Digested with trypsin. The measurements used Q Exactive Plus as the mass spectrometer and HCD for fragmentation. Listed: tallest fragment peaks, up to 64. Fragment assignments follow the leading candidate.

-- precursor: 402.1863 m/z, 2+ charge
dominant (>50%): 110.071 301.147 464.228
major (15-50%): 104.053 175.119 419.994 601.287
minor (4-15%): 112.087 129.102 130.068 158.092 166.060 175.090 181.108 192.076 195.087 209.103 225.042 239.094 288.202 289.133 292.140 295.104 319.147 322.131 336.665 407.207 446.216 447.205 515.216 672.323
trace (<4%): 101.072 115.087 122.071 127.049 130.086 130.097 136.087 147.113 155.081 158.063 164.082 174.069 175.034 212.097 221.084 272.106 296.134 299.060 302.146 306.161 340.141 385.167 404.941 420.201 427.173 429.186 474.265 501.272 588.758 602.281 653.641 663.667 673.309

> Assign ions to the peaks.
mz,ion
104.05,immonium M
110.07,immonium H
112.09,immonium R-NH3
158.09,y1-NH3
175.09,a2
175.12,y1
181.11,internal AH-CO
195.09,internal HG
209.10,internal AH
289.13,y2-NH3
292.14,y5-H2O++
296.13,internal HGT
301.15,y5++
306.16,y2
322.13,b3-H2O
336.67,y6++
340.14,b3
407.21,y3
427.17,internal HGTM
446.22,y4-H2O
447.21,y4-NH3
464.23,y4
601.29,y5
672.32,y6

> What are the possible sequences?
MAHGTMR
Conf.: 99%
Other candidates: none close

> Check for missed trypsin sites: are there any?
None were missed.

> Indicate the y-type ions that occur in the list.
y1, y2, y3, y4, y5 and y6.

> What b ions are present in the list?
b3.

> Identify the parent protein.
Receptor-like protein kinase FERONIA (FER, Q9SCZ4), residues 613 to 619 (not unique: other genes encoding it, 5).